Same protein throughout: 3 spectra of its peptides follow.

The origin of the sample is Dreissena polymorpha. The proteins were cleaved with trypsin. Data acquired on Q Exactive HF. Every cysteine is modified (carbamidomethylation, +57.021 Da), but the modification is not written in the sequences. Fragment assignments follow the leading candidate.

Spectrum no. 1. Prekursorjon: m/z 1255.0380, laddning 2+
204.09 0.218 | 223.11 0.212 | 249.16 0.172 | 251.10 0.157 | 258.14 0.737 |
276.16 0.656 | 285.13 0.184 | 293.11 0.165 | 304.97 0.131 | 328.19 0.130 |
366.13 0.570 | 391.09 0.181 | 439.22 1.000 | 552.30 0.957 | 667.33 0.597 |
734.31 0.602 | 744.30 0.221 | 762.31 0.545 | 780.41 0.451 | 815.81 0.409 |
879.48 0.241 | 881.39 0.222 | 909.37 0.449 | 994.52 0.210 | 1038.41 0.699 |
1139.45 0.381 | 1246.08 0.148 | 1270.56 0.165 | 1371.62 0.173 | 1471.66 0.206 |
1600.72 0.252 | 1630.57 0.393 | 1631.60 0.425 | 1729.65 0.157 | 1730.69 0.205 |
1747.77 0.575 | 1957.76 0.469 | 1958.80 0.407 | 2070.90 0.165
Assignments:
y2 +EK 276.16
y3 +Y 439.22
y4 +L 552.30
y5 +D 667.33
y6 +L 780.41
y7 +V 879.48
y8 +D 994.52
y12 1471.66
y13 +E 1600.72
y14 +F 1747.77
b2 +SY 251.10
b3 +D 366.13
b7 762.31
b8 +F 909.37
b9 +E 1038.41
b10 +T 1139.45
b14 1630.57
b14++ 815.81
b15 +V 1729.65
b17 +LD 1957.76
b18 +L 2070.90
y2-H2O 258.14
b7-H2O 744.30
a2 223.11
a7 734.31
internal-HF 285.13
internal-YE 293.11
internal-DVL 328.19
internal-CDD 391.09
Candidates:
  SYDATSHFETTCDDVLDLYEK	0.99

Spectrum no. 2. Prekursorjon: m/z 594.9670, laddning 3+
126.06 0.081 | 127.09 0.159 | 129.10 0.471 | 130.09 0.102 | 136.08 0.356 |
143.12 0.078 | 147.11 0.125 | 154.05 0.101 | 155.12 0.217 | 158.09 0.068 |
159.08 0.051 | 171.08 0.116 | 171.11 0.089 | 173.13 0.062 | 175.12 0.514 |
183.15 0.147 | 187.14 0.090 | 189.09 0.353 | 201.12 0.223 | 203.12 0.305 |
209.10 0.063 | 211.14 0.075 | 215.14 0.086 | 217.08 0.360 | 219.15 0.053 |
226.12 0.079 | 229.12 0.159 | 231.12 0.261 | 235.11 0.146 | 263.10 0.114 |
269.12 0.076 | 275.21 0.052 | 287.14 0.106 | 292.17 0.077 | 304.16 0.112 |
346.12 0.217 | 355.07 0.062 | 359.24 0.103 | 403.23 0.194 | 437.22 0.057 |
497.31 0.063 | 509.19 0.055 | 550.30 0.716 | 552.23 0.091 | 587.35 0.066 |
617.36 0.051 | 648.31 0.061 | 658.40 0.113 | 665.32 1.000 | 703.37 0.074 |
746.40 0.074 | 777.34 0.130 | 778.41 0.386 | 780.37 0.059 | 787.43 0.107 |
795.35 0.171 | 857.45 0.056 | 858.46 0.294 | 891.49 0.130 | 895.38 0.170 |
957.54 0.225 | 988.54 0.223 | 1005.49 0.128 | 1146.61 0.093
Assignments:
y1 +R 175.12
y2 +E 304.16
y3 +V 403.23
y4 +F 550.30
y5 +D 665.32
y6 +I 778.41
y7 +L 891.49
y8 +P 988.54
y10 +SA 1146.61
b2 +SE 217.08
b3 +E 346.12
b4 +Y 509.19
b7 +KSA 795.35
b9 +PL 1005.49
y1-NH3 158.09
y2-NH3 287.14
y5-NH3 648.31
b7-H2O 777.34
a2 189.09
internal-SA 159.08
internal-PL-CO 183.15
internal-ID-CO 201.12
internal-PL 211.14
internal-ID 229.12
internal-DF-CO 235.11
internal-DF 263.10
internal-YK 292.17
imm. Y 136.08
Candidates:
  SEEYKSAPLIDFVER	0.99

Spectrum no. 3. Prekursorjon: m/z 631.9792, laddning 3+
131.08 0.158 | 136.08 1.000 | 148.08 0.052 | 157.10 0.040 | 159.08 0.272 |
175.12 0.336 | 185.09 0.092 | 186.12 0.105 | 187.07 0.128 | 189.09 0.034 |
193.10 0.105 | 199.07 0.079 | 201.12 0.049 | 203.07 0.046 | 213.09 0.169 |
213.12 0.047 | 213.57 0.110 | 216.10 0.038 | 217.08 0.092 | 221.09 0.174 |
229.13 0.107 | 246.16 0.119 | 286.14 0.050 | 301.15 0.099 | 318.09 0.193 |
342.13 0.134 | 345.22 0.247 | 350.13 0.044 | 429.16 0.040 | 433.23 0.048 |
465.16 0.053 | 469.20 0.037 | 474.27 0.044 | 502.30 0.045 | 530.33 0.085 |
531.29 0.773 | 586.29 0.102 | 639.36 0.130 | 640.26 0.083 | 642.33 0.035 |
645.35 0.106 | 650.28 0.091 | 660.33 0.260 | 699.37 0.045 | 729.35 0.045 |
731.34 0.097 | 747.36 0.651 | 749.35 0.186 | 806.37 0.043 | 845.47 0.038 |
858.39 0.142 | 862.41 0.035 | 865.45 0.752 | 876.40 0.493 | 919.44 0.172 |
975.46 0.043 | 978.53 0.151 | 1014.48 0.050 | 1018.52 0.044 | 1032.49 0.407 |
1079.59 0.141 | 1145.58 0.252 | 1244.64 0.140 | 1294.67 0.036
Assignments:
y1 +R 175.12
y2 +A 246.16
y3 +V 345.22
y4 +E 474.27
y5 +G 531.29
y6 +E 660.33
y7 +S 747.36
y8 +E 876.40
y9 +V 975.46
y10 +G 1032.49
y11 +I 1145.58
y12 +V 1244.64
b2 +YG 221.09
b3 +E 350.13
b4 +D 465.16
b6 +GK 650.28
b7 +V 749.35
b9 +IG 919.44
b10 +V 1018.52
y2-NH3 229.13
y7-H2O 729.35
y8-H2O 858.39
y10-H2O 1014.48
b7-H2O 731.34
a2 193.10
internal-GV 157.10
internal-GE-CO 159.08
internal-GK 186.12
internal-GE 187.07
internal-ES-CO 189.09
internal-ES-H2O 199.07
internal-ES 217.08
internal-GVE 286.14
internal-DGK 301.15
imm. Y 136.08
Candidates:
  YGEDGKVIGVESEGEVAR	0.99

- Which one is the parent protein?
  Rab GDP dissociation inhibitor (DPMN_121140, A0A9D4GSZ6).

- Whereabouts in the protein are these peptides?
  SEEYKSAPLIDFVER (194-208), YGEDGKVIGVESEGEVAR (260-277), SYDATSHFETTCDDVLDLYEK (404-424).

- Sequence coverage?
  The protein has 443 residues and they cover 54 of them (12%).